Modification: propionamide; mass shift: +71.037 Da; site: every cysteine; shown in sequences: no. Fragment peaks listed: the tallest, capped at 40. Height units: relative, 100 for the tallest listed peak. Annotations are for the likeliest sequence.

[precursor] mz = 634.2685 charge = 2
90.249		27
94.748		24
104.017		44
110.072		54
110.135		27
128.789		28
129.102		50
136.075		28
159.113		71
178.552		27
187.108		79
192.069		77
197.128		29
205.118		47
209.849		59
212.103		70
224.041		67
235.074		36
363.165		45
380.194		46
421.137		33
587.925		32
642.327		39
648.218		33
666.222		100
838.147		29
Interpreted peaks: y2 at 205.12 | b2 at 235.07 | b4 at 421.14 | b6 at 666.22 | y2-H2O at 187.11 | b6-H2O at 648.22
Potential peptides: {"M[Oxidation]SGECAPNVSVS": "80%"}
Observed mass: 1266.522 Da

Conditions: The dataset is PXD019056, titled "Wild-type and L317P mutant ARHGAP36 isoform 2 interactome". Species sampled: Mus musculus. Recorded for this sample: strain: NIH-3T3; material: fibroblast cells; treatment: retroviral transduction of ARHGAP36-LAP; time: 24 hours after transduction; medium: DMEM with 10% calf serum; extract: LAP tandem affinity purification (anti-GFP and S-protein beads), on-bead digest. Digestion was done with trypsin.